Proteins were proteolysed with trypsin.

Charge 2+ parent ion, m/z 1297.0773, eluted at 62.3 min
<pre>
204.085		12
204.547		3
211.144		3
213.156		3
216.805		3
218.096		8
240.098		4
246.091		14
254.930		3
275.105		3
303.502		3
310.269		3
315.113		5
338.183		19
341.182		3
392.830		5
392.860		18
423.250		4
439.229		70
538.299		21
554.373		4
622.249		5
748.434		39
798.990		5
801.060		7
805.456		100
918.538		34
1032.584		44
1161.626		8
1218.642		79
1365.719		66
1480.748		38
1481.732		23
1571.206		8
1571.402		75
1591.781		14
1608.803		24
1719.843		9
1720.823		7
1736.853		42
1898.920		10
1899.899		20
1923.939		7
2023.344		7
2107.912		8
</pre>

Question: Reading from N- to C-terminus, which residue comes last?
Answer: Arginine (R).

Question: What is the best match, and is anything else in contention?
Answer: NMSNC[+57.0215]SYQQDFGENLGPLVTYR
Match confidence: secure, 99%
Lower-ranked matches: n/a

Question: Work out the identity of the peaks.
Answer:
  338.183 y2
  439.229 y3
  538.299 y4
  748.434 y6
  805.456 y7
  918.538 y8
  1032.584 y9
  1161.626 y10
  1218.642 y11
  1365.719 y12
  1480.748 y13
  1608.803 y14
  1736.853 y15
  246.091 b2
  1591.781 y14-17
  1719.843 y15-17
  315.113 b3-18
  218.096 a2
  211.144 PL internal